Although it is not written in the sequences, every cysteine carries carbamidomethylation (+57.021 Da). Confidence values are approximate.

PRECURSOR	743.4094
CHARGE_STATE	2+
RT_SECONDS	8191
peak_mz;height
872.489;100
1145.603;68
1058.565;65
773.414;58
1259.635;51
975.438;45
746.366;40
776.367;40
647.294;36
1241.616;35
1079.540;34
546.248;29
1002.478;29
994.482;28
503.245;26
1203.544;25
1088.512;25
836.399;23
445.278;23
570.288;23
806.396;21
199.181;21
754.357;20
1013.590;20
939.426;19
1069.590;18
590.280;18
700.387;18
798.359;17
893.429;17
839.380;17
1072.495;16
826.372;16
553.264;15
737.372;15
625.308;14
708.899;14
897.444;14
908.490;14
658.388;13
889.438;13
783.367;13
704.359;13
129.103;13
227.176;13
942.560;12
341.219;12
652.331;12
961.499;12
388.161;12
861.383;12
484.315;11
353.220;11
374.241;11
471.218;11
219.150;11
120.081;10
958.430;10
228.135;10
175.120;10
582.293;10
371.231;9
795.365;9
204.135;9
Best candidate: IINSWVDNVAAVGK
Certainty: 99%
Not ruled out: none
Elemental formula: C67H108N18O20 | Mass error: +3.7 ppm | Bonds covered: 9 of 13 | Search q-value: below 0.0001
Ions assigned:
  129.10 y1-H2O
  199.18 a2
  204.14 y2
  227.18 b2
  228.14 int AVG
  341.22 b3
  374.24 y4
  388.16 int NSW
  445.28 y5
  658.39 y7
  773.41 y8
  872.49 y9
  1058.57 y10
  1145.60 y11
  1241.62 y12-H2O
  1259.64 y12

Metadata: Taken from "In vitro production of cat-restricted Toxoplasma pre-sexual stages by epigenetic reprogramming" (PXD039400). The study covers Homo sapiens and Toxoplasma gondii RH. Recorded for this sample: strain: RH AP2XII-1 mAID / AP2XI-2 mAID; material: infected human foreskin fibroblast cells; genotype: AP2XII-1 and AP2XI-2 conditional double knockdown (auxin-inducible degron); treatment: indole-3-acetic acid (AP2 depletion); time: 48 h; medium: DMEM with 10% fetal bovine serum. The digest was prepared with trypsin. For these measurements the instrument was Q Exactive HF.